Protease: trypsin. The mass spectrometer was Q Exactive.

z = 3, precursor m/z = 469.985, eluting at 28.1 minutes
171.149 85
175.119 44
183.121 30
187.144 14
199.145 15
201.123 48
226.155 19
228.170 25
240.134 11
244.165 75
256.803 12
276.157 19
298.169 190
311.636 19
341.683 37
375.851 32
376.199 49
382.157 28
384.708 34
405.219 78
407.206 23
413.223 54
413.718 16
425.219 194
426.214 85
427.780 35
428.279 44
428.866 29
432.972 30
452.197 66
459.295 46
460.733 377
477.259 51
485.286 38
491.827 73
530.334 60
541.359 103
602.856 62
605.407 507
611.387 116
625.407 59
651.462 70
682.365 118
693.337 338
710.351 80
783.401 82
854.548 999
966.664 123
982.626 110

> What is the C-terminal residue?
K = lysine.

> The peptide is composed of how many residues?
Its length is 13 residues.

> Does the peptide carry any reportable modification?
No, nothing to report.

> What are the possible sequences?
VVKVKPVKASKPK 0.99

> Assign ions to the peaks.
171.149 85 a2
175.119 44 unknown
183.121 30 unknown
187.144 14 unknown
199.145 15 b2
201.123 48 unknown
226.155 19 y2-H2O
228.170 25 VK internal
240.134 11 unknown
244.165 75 y2
256.803 12 unknown
276.157 19 unknown
298.169 190 unknown
311.636 19 unknown
341.683 37 unknown
375.851 32 unknown
376.199 49 unknown
382.157 28 unknown
384.708 34 unknown
405.219 78 unknown
407.206 23 unknown
413.223 54 unknown
413.718 16 unknown
425.219 194 unknown
426.214 85 unknown
427.780 35 y8++
428.279 44 unknown
428.866 29 unknown
432.972 30 unknown
452.197 66 unknown
459.295 46 y4
460.733 377 unknown
477.259 51 unknown
485.286 38 unknown
491.827 73 y9++
530.334 60 y5
541.359 103 y10++
602.856 62 unknown
605.407 507 y11++
611.387 116 PVKASK internal
625.407 59 unknown
651.462 70 b6
682.365 118 unknown
693.337 338 unknown
710.351 80 unknown
783.401 82 unknown
854.548 999 y8
966.664 123 unknown
982.626 110 y9

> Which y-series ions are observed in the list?
y2, y4, y5, y8, y9, y10 and y11.